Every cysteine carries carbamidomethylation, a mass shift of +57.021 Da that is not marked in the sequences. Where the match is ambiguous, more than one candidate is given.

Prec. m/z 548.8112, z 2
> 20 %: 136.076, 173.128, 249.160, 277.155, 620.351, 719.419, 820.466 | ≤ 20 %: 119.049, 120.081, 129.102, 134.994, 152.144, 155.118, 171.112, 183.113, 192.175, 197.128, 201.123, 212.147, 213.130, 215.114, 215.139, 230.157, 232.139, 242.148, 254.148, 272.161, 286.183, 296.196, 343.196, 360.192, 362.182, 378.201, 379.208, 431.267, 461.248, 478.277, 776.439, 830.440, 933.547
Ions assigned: y2 232.14 | y3 379.21 | y4 478.28 | y6 620.35 | y7 719.42 | y8 820.47 | y9 933.55 | b2 277.16 | b3 378.20 | y2-NH3 215.11 | y3-NH3 362.18 | y4-NH3 461.25 | b3-H2O 360.19 | a2 249.16 | int VA 171.11 | int TV-CO 173.13 | int TV-H2O 183.11 | int LT-H2O 197.13 | int TV 201.12 | int LT 215.14 | int VAA 242.15 | int TVA-H2O 254.15 | int TVA 272.16 | int TVAA 343.20 | imm. F 120.08 | imm. Y 136.08
Candidate: YLTVAAVFRG
ID confidence: 99%
Modified residues: none | Molecular formula: C52H81N13O13 | Monoisotopic mass: 1095.6077 Da | Precursor error: +0.2 ppm | Intensity explained: 89% | Residues whose order the peaks leave open: R9-G10

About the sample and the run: The biological source of the sample is Homo sapiens. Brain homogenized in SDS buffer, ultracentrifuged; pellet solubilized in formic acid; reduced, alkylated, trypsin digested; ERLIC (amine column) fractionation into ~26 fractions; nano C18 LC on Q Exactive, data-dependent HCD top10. Experimental condition: run type: fraction series; material: post-mortem brain tissue; clinical group: dementia; fraction: ERLIC fraction 01. Fragmented using HCD.